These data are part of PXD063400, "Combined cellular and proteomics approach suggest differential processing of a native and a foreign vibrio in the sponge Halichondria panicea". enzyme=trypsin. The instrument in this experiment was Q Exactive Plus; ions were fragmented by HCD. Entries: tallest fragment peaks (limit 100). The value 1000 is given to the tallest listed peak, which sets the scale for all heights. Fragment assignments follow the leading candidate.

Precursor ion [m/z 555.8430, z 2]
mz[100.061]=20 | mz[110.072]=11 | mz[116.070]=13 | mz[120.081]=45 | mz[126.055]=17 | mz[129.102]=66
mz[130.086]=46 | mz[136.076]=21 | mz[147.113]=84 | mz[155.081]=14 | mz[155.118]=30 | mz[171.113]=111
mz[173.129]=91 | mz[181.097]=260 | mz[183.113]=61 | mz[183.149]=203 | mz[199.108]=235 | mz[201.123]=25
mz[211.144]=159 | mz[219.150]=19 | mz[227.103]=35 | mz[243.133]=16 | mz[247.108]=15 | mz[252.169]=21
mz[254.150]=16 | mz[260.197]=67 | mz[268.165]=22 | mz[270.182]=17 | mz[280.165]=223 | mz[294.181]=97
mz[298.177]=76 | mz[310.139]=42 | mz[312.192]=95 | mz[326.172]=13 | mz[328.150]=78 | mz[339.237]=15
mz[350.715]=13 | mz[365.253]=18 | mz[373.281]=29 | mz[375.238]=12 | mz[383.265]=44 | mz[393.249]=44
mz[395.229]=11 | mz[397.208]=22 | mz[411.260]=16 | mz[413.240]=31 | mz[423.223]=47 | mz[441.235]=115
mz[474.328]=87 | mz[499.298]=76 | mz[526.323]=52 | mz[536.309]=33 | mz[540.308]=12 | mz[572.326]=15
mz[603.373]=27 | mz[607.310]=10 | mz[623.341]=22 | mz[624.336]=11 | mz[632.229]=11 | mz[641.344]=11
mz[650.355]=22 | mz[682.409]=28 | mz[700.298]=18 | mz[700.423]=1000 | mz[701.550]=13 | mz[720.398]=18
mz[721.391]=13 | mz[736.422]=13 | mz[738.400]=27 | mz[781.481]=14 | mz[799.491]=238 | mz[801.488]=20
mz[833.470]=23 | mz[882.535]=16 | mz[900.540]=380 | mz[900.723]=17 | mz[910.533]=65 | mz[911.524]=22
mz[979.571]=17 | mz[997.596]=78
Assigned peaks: 147.11: y1 +K; 260.20: y2 +L; 373.28: y3 +L; 474.33: y4 +T; 603.37: y5 +E; 700.42: y6 +P; 350.72: y6++; 799.49: y7 +V; 900.54: y8 +T; 997.60: y9 +P; 499.30: y9++; 211.14: b2 +LP; 312.19: b3 +T; 411.26: b4 +V; 738.40: b7 +PET; 129.10: y1-H2O; 130.09: y1-NH3; 682.41: y6-H2O; 781.48: y7-H2O; 882.54: y8-H2O; 294.18: b3-H2O; 393.25: b4-H2O; 720.40: b7-H2O; 833.47: b8-H2O; 183.15: a2; 383.27: a4; 171.11: PT-CO internal; 173.13: TV-CO internal; 181.10: PT-H2O internal; 183.11: TV-H2O internal; 199.11: PT internal; 201.12: TV internal; 227.10: PE internal; 280.17: PTV-H2O internal; 298.18: PTV internal; 310.14: PET-H2O internal; 326.17: VPE internal; 328.15: PET internal; 395.23: PTVP internal; 441.24: PETL internal
Likeliest peptide: LPTVPETLLK (prob. 99%)
Modified residues: none | Chemical formula: C52H91N11O15 | Calculated monoisotopic mass: 1109.6696 Da | Share of listed intensity explained: 84% | Bonds covered: 9 of 9 | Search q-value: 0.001 | Precursor neutral mass: 1109.671 Da